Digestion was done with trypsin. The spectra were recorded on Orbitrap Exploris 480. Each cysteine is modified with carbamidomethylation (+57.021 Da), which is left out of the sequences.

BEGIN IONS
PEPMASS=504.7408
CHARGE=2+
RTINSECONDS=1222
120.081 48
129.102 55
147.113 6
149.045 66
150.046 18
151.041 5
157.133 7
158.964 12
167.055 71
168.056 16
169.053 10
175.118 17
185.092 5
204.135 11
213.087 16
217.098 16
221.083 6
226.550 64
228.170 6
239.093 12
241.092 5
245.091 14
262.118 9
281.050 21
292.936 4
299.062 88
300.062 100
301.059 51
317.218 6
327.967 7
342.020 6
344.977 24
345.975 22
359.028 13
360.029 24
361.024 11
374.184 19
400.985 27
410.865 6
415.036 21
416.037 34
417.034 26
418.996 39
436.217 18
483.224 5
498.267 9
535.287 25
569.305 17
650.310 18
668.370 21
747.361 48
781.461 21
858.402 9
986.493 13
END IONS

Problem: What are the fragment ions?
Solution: 747.361 y7 | 120.081 imm. F | 535.287 y5 | 374.184 y7++ | 436.217 y4 | 650.310 y6 | 175.118 y1 | 245.091 b2-NH3 | 262.118 b2

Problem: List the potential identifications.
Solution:
* FNPDVSSSR (confidence 0.99)

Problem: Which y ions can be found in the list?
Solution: y1, y4, y5, y6 and y7.

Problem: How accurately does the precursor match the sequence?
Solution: m/z (calc) = 504.7409; error = -0.2 ppm.